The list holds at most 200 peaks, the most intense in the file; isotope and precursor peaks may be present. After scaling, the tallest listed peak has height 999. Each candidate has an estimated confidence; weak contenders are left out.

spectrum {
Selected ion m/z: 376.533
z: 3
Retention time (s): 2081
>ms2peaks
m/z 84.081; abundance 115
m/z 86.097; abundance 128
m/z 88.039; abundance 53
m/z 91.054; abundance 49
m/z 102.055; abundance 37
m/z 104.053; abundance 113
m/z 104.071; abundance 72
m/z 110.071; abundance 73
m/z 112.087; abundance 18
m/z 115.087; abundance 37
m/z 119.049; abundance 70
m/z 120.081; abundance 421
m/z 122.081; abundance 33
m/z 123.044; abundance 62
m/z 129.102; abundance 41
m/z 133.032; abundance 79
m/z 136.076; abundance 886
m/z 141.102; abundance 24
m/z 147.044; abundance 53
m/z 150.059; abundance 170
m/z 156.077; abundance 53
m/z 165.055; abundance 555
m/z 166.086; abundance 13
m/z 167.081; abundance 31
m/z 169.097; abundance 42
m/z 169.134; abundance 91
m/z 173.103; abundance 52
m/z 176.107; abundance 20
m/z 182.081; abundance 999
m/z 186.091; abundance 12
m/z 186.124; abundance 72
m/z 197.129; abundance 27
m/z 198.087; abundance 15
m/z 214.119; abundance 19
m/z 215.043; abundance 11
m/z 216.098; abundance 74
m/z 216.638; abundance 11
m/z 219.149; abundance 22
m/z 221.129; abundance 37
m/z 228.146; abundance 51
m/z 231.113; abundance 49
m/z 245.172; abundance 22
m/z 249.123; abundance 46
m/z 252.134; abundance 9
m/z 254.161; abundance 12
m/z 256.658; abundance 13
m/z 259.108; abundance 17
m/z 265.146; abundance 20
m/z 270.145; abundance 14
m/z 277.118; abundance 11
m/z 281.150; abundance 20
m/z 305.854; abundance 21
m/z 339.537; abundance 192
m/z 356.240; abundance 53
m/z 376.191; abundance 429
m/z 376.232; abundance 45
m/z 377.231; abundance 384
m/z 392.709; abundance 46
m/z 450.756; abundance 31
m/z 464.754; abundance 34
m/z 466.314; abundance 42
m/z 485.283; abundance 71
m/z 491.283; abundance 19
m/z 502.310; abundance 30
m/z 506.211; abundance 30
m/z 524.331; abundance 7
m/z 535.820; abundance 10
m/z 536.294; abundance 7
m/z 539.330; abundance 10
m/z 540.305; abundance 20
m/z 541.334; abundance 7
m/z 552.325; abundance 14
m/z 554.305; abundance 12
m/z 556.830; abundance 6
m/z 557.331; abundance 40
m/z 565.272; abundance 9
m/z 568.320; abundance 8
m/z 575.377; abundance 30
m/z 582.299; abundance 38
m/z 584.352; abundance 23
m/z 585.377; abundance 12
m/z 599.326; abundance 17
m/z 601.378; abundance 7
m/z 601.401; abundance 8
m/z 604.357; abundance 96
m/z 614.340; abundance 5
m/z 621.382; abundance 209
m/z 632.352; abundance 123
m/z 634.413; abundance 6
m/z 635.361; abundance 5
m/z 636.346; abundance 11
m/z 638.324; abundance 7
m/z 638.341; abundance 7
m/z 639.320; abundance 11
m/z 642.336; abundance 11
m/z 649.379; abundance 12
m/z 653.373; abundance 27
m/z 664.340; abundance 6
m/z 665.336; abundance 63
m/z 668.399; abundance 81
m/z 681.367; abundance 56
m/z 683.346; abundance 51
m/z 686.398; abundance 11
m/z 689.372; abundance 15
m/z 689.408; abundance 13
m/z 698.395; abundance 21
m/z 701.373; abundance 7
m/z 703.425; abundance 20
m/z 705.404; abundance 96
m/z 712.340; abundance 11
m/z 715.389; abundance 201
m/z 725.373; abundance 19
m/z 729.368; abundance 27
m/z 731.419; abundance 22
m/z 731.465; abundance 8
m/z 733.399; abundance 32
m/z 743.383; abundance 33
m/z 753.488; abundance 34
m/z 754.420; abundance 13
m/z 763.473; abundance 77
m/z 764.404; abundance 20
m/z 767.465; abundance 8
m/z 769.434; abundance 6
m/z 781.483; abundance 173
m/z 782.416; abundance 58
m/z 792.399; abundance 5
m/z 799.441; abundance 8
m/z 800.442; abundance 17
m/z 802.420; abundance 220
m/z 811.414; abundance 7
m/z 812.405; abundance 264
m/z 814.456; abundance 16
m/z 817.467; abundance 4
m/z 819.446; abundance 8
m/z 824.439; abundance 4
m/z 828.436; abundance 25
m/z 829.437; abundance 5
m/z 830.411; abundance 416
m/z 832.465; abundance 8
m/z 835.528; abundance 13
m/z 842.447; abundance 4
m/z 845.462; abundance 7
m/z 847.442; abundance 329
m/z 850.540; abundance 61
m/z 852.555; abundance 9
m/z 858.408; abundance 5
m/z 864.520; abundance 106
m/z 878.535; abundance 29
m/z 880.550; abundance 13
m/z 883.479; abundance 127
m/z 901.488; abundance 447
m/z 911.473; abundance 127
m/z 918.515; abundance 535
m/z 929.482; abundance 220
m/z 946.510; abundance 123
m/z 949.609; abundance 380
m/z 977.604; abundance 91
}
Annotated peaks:
182.081  y1
136.076  Y immonium
918.515  a8
120.081  F immonium
830.411  b7-NH3
847.442  b7
929.482  b8-NH3
715.389  b6-H2O
632.352  b5
946.510  b8
84.081  K-NH3 immonium
604.357  a5
705.404  a6
485.283  b4
356.240  b3
228.146  b2
102.055  E immonium
464.754  b8-H2O^2
733.399  b6
281.150  y2
112.087  R-NH3 immonium
819.446  a7
614.340  b5-H2O
Best candidate: RAKEFTNVY - 0.99
Modifications: none
Theoretical neutral mass: 1126.5771 Da
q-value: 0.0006
Protein match: Polyadenylate-binding protein 1 (PABPC1, P11940)
Species: Homo sapiens

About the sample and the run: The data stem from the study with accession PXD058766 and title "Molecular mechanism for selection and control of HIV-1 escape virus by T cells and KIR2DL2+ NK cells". Organisms in this study: Homo sapiens and Human immunodeficiency virus 1. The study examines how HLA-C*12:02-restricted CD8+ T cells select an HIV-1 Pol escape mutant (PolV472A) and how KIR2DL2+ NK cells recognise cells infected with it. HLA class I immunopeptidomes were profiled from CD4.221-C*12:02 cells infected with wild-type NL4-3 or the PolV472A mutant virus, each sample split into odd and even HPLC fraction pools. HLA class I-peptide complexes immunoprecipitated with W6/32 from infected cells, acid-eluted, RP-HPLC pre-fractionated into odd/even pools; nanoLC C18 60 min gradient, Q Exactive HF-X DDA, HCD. Sample conditions: strain: CD4.221-C*12:02; material: B lymphoblastoid cells; treatment: HIV-1 NL4-3 PolV472A infection; genotype: virus Pol V472A mutant; time: 3 days post infection; extract: HLA class I peptides (W6/32 immunoprecipitation); fraction: odd fraction pool. The peptides were not produced by a protease digestion step.